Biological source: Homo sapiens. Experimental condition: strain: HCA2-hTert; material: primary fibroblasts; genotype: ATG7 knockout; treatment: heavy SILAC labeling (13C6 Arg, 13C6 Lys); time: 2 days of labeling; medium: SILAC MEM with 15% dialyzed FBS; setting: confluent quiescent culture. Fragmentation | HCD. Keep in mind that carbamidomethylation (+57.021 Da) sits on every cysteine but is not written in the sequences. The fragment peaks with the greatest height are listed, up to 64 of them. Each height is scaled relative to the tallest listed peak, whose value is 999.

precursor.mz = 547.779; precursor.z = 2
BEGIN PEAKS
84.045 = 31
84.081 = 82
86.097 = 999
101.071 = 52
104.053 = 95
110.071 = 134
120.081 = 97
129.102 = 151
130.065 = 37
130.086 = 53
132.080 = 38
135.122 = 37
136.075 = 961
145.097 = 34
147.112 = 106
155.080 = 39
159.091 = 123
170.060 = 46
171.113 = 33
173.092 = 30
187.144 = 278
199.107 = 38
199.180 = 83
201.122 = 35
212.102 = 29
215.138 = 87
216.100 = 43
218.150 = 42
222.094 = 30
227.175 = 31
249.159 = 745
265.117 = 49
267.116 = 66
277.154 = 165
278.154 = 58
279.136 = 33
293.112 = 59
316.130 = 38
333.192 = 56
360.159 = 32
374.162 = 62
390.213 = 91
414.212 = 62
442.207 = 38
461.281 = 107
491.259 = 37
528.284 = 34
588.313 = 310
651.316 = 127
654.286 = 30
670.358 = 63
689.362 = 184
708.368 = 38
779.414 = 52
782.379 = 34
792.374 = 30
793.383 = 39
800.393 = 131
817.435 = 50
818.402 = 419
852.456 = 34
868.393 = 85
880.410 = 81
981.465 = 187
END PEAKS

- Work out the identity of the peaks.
  - 147.112: y1
- 333.192: y2
- 390.213: y3
- 491.259: y4
- 588.313: y5
- 689.362: y6
- 818.402: y7
- 981.465: y8
- 277.154: b2
- 129.102: y1-H2O
- 130.086: y1-NH3
- 800.393: y7-H2O
- 249.159: a2
- 171.113: internal-TP-CO
- 199.107: internal-TP
- 265.117: internal-YE-CO
- 293.112: internal-YE
- 442.207: internal-PTGW
- 84.045: imm(E-H2O)
- 84.081: imm(K-NH3)
- 86.097: imm(L/I)
- 136.075: imm(Y)
- 159.091: imm(W)

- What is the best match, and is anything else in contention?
  1. LYETPTGWK 99%

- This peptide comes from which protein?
  Phosphoglucomutase-1 (PGM1, P36871), residues 352 to 360.